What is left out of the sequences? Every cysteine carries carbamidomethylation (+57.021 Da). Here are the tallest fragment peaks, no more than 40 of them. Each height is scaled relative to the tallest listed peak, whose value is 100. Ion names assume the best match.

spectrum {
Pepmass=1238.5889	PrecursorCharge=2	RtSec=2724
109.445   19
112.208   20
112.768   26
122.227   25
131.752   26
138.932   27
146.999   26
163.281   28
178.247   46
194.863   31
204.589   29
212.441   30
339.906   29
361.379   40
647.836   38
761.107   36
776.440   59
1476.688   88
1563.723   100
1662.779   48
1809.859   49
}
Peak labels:
776.440  y6
1476.688  y12
1563.723  y13 +S
1662.779  y14 +V
1809.859  y15 +F
Best candidate: APQANNAFVSPEMNNDFVQNLR
Reliability: tentative
Other possibilities: none found
Neutral mass: 2475.163 Da

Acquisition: Source species: Prevotella intermedia ATCC 25611 = DSM 20706. The sample: strain: ATCC 25611; medium: brain-heart infusion and tryptic soy broth with hemin, vitamin K and cysteine; time: 24 h growth. The sample was digested using trypsin. Tandem mass spectra were obtained on Orbitrap Fusion Lumos.